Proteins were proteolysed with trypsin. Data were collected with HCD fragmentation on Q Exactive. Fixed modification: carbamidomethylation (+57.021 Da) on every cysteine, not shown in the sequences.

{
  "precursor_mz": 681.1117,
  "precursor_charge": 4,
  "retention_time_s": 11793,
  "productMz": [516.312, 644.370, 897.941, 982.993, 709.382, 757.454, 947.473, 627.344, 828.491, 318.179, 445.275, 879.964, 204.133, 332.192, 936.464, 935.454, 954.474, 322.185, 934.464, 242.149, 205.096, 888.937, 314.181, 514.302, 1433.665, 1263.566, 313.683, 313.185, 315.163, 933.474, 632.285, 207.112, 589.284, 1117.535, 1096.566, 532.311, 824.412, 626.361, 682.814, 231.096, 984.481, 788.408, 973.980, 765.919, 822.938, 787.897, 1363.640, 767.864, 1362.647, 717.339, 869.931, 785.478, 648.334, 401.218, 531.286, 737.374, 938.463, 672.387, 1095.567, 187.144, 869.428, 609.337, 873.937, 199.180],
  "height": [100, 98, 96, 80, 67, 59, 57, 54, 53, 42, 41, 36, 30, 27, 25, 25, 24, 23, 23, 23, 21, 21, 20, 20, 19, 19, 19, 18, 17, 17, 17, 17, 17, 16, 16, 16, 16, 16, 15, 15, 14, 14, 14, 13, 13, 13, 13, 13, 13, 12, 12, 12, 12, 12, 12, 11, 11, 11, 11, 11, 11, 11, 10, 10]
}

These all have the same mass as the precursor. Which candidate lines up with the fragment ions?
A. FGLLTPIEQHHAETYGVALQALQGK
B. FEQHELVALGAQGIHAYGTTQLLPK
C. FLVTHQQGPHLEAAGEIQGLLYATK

(A)
Counting the matched b and y ions gives 17 for A, 1 for B and 0 for C.

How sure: confident
Peak identities:
y2 +GK	204.13
y3 +Q	332.19
y4 +L	445.28
y5 +A	516.31
y6 +Q	644.37
y7 +L	757.45
y8 +A	828.49
y20++	1095.57
b2 +FG	205.10
b3 +L	318.18
b5 +LT	532.31
b13++	737.37
b14++ +T	787.90
b15++ +Y	869.43
b16++ +G	897.94
b17++ +V	947.47
b18++ +A	982.99
y3-H2O	314.18
y3-NH3	315.16
y6-NH3	627.34
b5-H2O	514.30
b16-H2O++	888.94
b17-H2O++	938.46
b18-H2O++	973.98
internal ET	231.10
internal LQ	242.15
internal ALQ	313.19
b15++ iso1	869.93